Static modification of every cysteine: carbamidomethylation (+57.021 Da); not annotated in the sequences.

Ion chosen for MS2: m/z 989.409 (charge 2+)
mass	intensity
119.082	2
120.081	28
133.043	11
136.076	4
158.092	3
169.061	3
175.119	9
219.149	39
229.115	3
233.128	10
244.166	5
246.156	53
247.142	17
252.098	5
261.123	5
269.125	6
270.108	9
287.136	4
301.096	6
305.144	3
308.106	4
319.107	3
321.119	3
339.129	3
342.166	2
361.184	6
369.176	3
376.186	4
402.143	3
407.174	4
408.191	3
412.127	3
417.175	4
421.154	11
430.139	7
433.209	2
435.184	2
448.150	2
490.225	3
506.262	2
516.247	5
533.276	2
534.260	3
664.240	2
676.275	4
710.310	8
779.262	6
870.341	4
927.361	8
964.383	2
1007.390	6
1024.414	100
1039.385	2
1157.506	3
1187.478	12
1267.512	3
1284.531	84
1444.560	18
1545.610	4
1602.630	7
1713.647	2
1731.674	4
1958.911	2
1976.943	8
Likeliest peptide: FVEGTCPYPGCGYEDAR (very high, 99%)
Mods: only the fixed ones
Share of listed intensity explained: 82%
Cleavages seen: 14 of 16
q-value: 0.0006
Measured neutral mass: 1976.803 Da
Order not fixed by the main ion series: F1-V2, G12-Y13
Assignments: 120.08 -> Imm-F | 133.04 -> Imm-C(cam) | 136.08 -> Imm-Y | 158.09 -> y_1-NH3 | 175.12 -> y_1 | 219.15 -> a_2 | 233.13 -> internal-PY-CO | 246.16 -> y_2 | 247.14 -> b_2 | 261.12 -> internal-PY | 301.10 -> internal-GTC-H2O | 319.11 -> internal-GTC | 361.18 -> y_3 | 376.19 -> b_3 | 421.15 -> internal-CPY | 433.21 -> b_4 | 448.15 -> internal-EGTC | 490.23 -> y_4 | 506.26 -> a_5 | 516.25 -> b_5-H2O | 534.26 -> b_5 | 664.24 -> internal-PGCGYE | 676.28 -> b_6-H2O | 710.31 -> y_6 | 870.34 -> y_7 | 927.36 -> y_8 | 1007.39 -> y_9-NH3 | 1024.41 -> y_9 | 1187.48 -> y_10 | 1267.51 -> y_11-NH3 | 1284.53 -> y_11 | 1444.56 -> y_12 | 1545.61 -> y_13 | 1602.63 -> y_14 | 1731.67 -> y_15

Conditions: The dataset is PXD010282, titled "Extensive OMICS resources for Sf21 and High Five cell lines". Species in the dataset: Spodoptera frugiperda and Trichoplusia ni. Conditions of this sample: strain: Sf21; material: cells; extract: tryptic peptides, high pH reversed-phase prefractionated; method: MaxQuant Andromeda peak list, HCD FTMS. The enzyme used for digestion was trypsin. Charge deconvolution was applied to those fragments whose charge was readable.